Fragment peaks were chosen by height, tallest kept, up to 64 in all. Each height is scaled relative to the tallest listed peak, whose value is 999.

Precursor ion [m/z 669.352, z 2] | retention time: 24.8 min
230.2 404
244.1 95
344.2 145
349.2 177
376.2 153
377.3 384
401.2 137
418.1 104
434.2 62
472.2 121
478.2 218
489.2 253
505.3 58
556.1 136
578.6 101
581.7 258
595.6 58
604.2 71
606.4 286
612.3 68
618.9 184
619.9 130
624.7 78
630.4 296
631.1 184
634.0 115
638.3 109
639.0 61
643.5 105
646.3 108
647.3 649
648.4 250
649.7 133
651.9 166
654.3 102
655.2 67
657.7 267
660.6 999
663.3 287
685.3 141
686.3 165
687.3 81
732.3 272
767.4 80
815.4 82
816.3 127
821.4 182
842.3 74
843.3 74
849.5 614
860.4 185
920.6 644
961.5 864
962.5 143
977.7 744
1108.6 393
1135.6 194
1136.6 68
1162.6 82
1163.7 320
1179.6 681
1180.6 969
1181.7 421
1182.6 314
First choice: [TMT6plex]-FTQGWAGWR, probability 99%
Formula: C61[13C]4H89N16[15N]O14
Monoisotopic mass: 1336.6879 Da
Intensity explained: 46%
Cleavages seen: 8 of 8
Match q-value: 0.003
Source protein: A-kinase anchor protein 12 (AKAP12, Q02952)
Residues: 300-308
Cleavage: one end was not made by the enzyme
Residues the ladder does not order: none
Fragment annotation: 344.2: y2-NH3, 349.2: a1, 377.3: b1, 401.2: y3-NH3, 418.1: y3, 472.2: y4-NH3 or y8-H2O^2+, 478.2: b2, 489.2: y4, 578.6: a3, 606.4: b3, 646.3: b4-NH3, 660.6: parent-H2O^2+, 663.3: b4, 732.3: y6, 843.3: y7-NH3, 849.5: b5, 860.4: y7, 920.6: b6, 961.5: y8, 962.5: y8 13C, 977.7: b7, 1163.7: b8

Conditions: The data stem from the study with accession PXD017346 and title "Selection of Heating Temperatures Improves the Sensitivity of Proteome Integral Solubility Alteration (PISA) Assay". Sample: Homo sapiens. The sample: material: cell line lysate. Digestion protease: trypsin. Tandem mass spectra were obtained on Orbitrap Fusion by means of CID fragmentation. Low-resolution MS/MS; allow 0.5 m/z on fragment masses.